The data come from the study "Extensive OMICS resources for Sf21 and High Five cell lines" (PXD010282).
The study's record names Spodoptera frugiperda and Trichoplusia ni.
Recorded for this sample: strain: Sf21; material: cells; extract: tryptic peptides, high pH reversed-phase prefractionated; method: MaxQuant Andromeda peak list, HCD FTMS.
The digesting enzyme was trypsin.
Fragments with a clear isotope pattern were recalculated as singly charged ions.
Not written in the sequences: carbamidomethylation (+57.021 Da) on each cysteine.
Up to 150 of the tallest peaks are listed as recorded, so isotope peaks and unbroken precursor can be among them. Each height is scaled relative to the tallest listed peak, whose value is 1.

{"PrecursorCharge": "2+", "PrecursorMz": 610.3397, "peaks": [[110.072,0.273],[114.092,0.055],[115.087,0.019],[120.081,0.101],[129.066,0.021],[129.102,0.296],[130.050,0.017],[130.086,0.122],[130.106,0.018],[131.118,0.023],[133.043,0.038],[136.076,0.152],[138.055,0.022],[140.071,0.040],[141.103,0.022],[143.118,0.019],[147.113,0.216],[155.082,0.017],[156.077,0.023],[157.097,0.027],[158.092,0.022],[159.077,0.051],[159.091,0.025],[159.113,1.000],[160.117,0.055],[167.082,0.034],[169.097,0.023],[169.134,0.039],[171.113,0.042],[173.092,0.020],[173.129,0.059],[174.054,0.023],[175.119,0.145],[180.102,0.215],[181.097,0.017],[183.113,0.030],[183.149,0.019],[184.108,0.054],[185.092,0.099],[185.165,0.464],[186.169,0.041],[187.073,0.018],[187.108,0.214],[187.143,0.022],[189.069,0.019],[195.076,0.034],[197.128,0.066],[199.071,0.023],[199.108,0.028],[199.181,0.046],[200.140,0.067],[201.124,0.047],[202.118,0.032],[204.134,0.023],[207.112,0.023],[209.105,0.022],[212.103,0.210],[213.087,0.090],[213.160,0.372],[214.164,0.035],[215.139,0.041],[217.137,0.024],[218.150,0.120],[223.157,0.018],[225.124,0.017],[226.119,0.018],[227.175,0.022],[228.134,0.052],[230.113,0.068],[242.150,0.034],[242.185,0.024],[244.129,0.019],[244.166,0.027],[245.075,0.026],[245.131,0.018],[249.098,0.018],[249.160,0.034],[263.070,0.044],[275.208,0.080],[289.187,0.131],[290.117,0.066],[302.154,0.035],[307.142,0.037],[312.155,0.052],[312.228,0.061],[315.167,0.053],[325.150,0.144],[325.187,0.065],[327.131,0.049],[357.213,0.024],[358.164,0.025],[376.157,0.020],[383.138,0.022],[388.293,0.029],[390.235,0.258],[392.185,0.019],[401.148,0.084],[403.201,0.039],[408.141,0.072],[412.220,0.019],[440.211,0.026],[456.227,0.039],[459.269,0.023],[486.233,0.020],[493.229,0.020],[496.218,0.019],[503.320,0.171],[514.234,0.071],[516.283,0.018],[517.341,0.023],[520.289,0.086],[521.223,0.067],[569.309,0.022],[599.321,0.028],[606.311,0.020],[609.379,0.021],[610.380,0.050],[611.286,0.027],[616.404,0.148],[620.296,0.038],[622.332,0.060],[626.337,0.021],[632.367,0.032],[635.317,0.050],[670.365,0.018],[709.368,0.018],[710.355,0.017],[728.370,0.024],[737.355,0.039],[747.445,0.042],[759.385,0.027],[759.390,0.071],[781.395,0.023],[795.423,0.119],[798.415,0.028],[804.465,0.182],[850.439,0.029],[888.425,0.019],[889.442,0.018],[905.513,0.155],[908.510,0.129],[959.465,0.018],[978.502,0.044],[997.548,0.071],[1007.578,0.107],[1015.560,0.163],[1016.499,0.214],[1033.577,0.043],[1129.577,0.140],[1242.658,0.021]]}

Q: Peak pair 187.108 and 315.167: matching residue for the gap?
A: The spacing of 128.059 matches glutamine (Q), whose residue mass is 128.059.

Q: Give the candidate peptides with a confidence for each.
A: SVQTGMLLTAAK
Confidence: 0.99

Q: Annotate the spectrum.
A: 129.102 = y1-H2O, 130.086 = y1-NH3, 130.106 = y1-H2O iso1, 147.113 = y1, 159.113 = a2, 160.117 = a2 iso1, 169.097 = b2-H2O, 187.108 = b2, 200.140 = y2-H2O, 201.124 = y2-NH3, 218.150 = y2, 226.119 = internal TAA-H2O, 244.129 = internal TAA, 289.187 = y3, 290.117 = internal TGM, 302.154 = internal GML, 315.167 = b3, 357.213 = internal LTAA, 390.235 = y4, 403.201 = internal TGML, 503.320 = y5, 616.404 = y6, 747.445 = y7, 804.465 = y8, 905.513 = y9, 1015.560 = y10-H2O, 1033.577 = y10

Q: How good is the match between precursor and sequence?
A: The computed m/z is 610.3394; the error is therefore +0.5 ppm.